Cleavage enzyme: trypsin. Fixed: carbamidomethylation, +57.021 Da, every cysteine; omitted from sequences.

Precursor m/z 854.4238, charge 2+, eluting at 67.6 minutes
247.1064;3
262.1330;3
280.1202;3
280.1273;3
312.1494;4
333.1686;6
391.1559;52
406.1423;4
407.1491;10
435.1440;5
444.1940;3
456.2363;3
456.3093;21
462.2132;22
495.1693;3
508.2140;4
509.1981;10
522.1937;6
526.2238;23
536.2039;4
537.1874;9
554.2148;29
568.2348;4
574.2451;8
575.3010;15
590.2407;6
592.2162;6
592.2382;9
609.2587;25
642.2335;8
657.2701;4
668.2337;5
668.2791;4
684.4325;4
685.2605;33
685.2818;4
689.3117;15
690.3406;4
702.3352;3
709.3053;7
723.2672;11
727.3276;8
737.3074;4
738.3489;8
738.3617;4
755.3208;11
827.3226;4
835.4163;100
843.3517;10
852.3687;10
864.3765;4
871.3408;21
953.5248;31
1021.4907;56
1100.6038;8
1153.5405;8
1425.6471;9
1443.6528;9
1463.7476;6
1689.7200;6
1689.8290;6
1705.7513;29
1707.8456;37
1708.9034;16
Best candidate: LSEYDFPGDDIPVIK
ID confidence: fair, 80%
Also possible: other, speculative, 20%
Labelled peaks:
456.3093: y4
684.4325: y6
953.5248: y9
1100.6038: y10
755.3208: b6
852.3687: b7
312.1494: b3-H2O
590.2407: b5-H2O
737.3074: b6-H2O
727.3276: a6
1707.8456: p